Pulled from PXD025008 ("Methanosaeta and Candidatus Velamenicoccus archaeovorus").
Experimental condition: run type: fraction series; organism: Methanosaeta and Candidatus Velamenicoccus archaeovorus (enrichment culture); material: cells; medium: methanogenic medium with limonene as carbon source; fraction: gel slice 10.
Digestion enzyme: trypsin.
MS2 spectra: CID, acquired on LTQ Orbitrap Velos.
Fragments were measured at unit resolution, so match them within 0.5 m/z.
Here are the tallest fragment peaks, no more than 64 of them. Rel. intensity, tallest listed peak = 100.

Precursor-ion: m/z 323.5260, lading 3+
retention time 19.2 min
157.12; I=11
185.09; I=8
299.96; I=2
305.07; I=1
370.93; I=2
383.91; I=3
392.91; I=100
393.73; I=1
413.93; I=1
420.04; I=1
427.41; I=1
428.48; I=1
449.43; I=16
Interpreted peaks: 392.91 y6²⁺ | 449.43 y7²⁺ +L | 185.09 b2 +AL | 383.91 y6-H2O²⁺ | 157.12 y1-H2O or a2
Best hit: ALENIRPR (0.90)
Monoisotopic mass: 967.5563 Da
Share of listed intensity explained: 93%
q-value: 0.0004
Neutral mass: 967.556 Da
Stretches of unproven order: E3-R8